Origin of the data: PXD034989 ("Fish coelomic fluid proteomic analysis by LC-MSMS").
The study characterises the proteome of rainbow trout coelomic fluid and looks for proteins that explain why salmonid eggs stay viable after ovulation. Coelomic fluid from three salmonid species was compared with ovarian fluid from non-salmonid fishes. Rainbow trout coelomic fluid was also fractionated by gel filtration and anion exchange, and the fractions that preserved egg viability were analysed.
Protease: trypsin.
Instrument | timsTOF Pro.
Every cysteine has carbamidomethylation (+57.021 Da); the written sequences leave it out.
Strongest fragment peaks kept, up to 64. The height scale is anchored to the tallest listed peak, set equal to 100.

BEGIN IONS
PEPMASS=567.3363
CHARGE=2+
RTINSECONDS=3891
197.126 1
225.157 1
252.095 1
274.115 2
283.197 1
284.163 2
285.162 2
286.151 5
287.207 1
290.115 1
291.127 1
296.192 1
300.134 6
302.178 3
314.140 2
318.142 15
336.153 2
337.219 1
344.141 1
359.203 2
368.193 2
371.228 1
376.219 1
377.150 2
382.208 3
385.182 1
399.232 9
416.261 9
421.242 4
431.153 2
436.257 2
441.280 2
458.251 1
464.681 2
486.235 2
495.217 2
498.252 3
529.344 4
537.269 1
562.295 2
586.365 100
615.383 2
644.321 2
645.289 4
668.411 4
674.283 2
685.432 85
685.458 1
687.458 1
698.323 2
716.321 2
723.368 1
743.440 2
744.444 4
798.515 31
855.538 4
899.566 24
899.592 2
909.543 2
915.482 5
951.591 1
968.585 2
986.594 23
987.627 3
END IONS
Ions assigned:
m/z 286.151: y2-17
m/z 318.142: b3-18
m/z 336.153: b3
m/z 371.228: internal-TLVG
m/z 399.232: y3-17
m/z 416.261: y3
m/z 441.280: y8-18(2+)
m/z 529.344: y4
m/z 586.365: y5
m/z 668.411: y6-17
m/z 685.432: y6
m/z 798.515: y7
m/z 899.566: y8
m/z 968.585: y9-18
m/z 986.594: y9
First choice: FSTLVGIIQR
Chance of being right: 99%
PTMs: none | Elemental formula: C52H88N14O14 | Bonds covered: 7 of 9 | Observed mass: 1132.658 Da | Order not fixed by the main ion series: I8-R10